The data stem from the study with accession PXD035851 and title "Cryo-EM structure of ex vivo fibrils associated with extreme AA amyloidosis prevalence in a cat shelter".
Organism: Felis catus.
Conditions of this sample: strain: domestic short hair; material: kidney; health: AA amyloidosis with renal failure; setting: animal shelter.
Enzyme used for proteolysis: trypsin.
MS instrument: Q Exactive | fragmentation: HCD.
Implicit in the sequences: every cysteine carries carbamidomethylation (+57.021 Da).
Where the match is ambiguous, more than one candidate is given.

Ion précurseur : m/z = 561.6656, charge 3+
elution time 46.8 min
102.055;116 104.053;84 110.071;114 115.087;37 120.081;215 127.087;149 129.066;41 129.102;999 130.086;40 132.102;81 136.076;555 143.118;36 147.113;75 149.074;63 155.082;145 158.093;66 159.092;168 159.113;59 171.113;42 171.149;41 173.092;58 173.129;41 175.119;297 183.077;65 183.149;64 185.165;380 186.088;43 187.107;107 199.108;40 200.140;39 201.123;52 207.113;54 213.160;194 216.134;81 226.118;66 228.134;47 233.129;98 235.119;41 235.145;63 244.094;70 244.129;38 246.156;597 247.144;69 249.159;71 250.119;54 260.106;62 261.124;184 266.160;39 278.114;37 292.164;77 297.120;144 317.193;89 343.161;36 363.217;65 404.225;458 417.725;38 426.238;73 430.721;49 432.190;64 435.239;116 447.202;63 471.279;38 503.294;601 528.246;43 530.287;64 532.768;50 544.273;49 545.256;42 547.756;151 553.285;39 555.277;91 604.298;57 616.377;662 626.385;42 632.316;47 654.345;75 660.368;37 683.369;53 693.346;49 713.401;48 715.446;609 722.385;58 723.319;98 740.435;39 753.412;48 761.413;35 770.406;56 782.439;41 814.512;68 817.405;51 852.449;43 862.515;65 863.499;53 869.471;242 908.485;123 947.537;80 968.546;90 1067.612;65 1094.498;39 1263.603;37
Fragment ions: 175.119 y1 +R; 246.156 y2 +A; 317.193 y3 +A; 404.225 y4 +S; 503.294 y5 +V; 616.377 y6 +I; 715.446 y7 +V; 814.512 y8 +V; 187.107 b2 +VS; 626.385 b6; 740.435 b7 +N; 869.471 b8 +E; 435.239 b8²⁺; 968.546 b9 +V; 1067.612 b10 +V; 158.093 y1-NH3; 852.449 b8-NH3; 426.238 b8-H2O²⁺; 159.113 a2; 343.161 internal NEV; 555.277 internal PTLNE; 654.345 internal PTLNEV; 102.055 imm(E)
Best match: VSKPTLNEVVIVSAAR
Conf.: 99%
Modified residues: none
Molecular formula: C74H131N21O23
Precursor error: +1.4 ppm
Explained intensity: 40%
Bonds covered: 11 of 15
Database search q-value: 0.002
Protein match: Acetyl-CoA acetyltransferase, mitochondrial (ACAT1, A0ABI7XE45)
Order not fixed by the main ion series: V1-S2, K3-L6